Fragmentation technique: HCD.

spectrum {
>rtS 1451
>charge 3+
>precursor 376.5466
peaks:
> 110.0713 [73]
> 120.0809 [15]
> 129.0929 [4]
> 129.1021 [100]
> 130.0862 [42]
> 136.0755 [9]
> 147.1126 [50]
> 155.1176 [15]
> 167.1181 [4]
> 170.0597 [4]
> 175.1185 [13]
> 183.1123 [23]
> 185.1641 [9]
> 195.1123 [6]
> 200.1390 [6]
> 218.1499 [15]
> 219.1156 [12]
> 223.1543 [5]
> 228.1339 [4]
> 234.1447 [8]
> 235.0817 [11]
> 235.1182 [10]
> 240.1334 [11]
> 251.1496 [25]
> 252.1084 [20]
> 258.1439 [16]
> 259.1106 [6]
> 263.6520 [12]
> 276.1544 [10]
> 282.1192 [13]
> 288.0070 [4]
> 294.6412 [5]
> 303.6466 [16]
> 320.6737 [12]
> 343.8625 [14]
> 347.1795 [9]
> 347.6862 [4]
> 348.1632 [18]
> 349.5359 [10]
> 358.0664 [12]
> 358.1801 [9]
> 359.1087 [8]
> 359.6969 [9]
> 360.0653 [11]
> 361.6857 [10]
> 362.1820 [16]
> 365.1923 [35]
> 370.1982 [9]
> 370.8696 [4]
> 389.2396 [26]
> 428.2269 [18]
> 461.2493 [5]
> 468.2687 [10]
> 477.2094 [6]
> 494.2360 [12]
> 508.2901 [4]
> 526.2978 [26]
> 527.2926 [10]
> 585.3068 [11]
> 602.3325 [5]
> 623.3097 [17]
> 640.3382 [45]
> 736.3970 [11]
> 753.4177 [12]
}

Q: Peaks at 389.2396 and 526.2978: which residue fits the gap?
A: Observed 137.0582, residue mass 137.0589, matched to histidine (H).

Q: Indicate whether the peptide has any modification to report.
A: Yes; oxidation on M2.

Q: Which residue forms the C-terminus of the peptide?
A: K, that is, lysine.

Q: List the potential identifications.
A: KM[Oxidation]VINHLEK
Estimated probability: 99%
Close rivals: none

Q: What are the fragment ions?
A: y1 = 147.1126 | y2 = 276.1544 | y3 = 389.2396 | y4 = 526.2978 | y4 2+ = 263.6520 | y5 = 640.3382 | y5 2+ = 320.6737 | y6 = 753.4177 | b5 = 602.3325 | b6 2+ = 370.1982 | y1-H2O = 129.1021 | y1-NH3 = 130.0862 | y2-H2O = 258.1439 | y4-H2O = 508.2901 | y5-NH3 = 623.3097 | y6-NH3 = 736.3970 | b2-NH3 = 259.1106 | b3-NH3 = 358.1801 | b5-NH3 = 585.3068 | b6-NH3 2+ = 361.6857 | prec-NH3 3+ = 370.8696 | int. IN-CO = 200.1390 | int. HL-CO = 223.1543 | int. IN = 228.1339 | int. HL = 251.1496 | int. NH = 252.1084 | int. INH = 365.1923 | int. NHLE = 494.2360 | immonium H = 110.0713

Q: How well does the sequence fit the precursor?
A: The theoretical m/z is 376.5462, which gives an error of +1.0 ppm.